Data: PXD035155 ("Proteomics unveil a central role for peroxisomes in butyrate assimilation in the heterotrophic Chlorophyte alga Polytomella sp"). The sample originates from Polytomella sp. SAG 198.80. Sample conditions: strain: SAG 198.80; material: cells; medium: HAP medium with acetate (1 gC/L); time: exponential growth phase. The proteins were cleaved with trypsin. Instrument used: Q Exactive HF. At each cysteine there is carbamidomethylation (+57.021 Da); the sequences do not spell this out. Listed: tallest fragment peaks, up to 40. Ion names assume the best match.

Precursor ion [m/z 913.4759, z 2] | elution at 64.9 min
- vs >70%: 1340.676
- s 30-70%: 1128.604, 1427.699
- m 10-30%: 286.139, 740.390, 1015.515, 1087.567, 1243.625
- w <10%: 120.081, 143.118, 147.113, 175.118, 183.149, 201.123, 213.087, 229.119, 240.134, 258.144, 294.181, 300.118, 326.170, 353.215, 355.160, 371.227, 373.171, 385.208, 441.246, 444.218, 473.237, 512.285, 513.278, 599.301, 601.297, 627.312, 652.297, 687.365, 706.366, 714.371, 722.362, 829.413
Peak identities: 147.113 -> y1 +K, 294.181 -> y2 +F, 441.246 -> y3 +F, 512.285 -> y4 +A, 627.312 -> y5 +D, 740.390 -> y6 +L, 1015.515 -> y8 +FQ, 1128.604 -> y9 +L, 1243.625 -> y10 +D, 1340.676 -> y11 +P, 1427.699 -> y12 +S, 714.371 -> y12(2+), 229.119 -> b2 +LD, 286.139 -> b3 +G, 201.123 -> a2, 258.144 -> a3, 213.087 -> int PD, 300.118 -> int SPD, 326.170 -> int PDL, 373.171 -> int DGLS, 473.237 -> int PDLF, 601.297 -> int PDLFQ, 120.081 -> immonium F
Best hit: LDGLSPDLFQLDAFFK (prob. 99%)
Molecular formula: C87H128N18O25 | Precursor mass error: +4.1 ppm | Intensity explained: 78% | Bonds covered: 13 of 15 | Measured neutral mass: 1824.937 Da